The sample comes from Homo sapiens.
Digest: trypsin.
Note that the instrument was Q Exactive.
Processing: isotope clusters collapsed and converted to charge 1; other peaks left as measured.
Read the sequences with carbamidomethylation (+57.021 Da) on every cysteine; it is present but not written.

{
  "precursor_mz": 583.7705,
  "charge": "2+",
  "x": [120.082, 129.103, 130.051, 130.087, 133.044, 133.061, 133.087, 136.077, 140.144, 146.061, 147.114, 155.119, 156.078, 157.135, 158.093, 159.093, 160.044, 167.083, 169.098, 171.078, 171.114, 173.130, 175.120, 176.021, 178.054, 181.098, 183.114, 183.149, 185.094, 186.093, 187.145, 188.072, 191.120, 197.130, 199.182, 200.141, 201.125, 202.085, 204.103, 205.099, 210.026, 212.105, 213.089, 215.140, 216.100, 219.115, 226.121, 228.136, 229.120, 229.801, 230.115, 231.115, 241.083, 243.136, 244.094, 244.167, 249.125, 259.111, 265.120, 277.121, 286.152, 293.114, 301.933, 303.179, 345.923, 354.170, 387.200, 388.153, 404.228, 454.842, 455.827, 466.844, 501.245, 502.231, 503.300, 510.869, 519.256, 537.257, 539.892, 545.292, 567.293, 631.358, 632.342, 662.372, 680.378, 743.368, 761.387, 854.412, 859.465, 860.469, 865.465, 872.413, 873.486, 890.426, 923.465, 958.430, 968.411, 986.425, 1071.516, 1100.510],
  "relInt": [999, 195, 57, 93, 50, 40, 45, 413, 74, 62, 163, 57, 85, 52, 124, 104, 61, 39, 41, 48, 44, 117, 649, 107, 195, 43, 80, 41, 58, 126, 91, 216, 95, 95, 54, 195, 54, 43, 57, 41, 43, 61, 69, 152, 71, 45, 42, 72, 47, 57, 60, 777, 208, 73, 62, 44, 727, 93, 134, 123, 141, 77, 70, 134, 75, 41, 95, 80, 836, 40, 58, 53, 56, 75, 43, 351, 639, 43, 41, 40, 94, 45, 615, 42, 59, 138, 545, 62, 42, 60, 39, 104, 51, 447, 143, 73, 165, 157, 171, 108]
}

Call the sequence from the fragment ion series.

For the precursor at m/z 583.7705 in charge state 2+, the neutral mass is 1165.526 Da.

y series from the C-terminal end, starting value H2O + H+ (19.018):
y1 175.120: +156.102 = R
y2 303.179: +128.059 = Q
y3 404.228: +101.049 = T
y4 519.256: +115.028 = D
y5 632.342: +113.086 = L/I
y6 761.387: +129.045 = E
y7 890.426: +129.039 = E
Between the last y ion and the whole peptide (MH+): 276.11 = a gap that fits E + F (order open)

Putting the steps together: (276.11 Da)EELDTQR. This is not a full sequence. Any L could be I.

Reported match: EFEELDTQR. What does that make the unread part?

276.11 = EF (calculated 276.111)
Its calculated mass is 1165.525 Da, and the precursor gives 1165.526.

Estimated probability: 99%
Peak assignments:
120.082 F immonium
404.228 y3+
249.125 a2+
175.120 y1+
519.256 y4+
632.342 y5+
761.387 y6+
890.426 y7+
215.140 int(EL-CO)
286.152 y2-NH3+
743.368 y6-H2O+
303.179 y2+
158.093 y1-NH3+
277.121 b2+
872.413 y7-H2O+
387.200 y3-NH3+
259.111 b2-H2O+
388.153 b3-H2O+
502.231 y4-NH3+
243.136 int(EL)
212.105 int(TQ-H2O)
230.115 int(TQ)
501.245 y4-H2O+
201.125 int(LD-CO)
229.120 int(LD)